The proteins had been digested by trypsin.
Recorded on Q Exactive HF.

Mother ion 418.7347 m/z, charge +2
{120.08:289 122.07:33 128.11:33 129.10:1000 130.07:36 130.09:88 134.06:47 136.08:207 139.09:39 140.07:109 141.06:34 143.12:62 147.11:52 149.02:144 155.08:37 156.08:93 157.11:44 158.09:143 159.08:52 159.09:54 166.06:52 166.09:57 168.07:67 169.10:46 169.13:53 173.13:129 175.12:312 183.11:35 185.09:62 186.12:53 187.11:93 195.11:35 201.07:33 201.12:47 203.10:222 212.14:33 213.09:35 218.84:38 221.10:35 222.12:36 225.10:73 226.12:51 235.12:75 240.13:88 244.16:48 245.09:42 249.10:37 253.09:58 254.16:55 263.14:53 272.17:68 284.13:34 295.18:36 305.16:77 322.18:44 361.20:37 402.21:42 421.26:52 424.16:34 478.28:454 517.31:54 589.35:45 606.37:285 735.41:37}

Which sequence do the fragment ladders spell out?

The 2+ precursor at m/z 418.7347 corresponds to a neutral mass of 835.455 Da.

y fragments, read from the C-terminus, starting with one water and one proton (19.018):
y1 175.12: +156.10 = R
y2 322.18: +147.06 = F
y3 421.26: +99.08 = V
y4 478.28: +57.02 = G
y5 606.37: +128.09 = K
y6 735.41: +129.04 = E
Last y -> MH+ (whole peptide): 101.05 = T

TEKGVFR matches; calculated mass 835.455 Da.

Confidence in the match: confident, 99%
Identified fragments: y1 at 175.12, y2 at 322.18, y3 at 421.26, y4 at 478.28, y5 at 606.37, y6 at 735.41, y1-H2O at 157.11, y1-NH3 at 158.09, y2-NH3 at 305.16, y5-NH3 at 589.35, y5-NH3^2 at 295.18, b2-H2O at 213.09, a2 at 203.10, F immonium at 120.08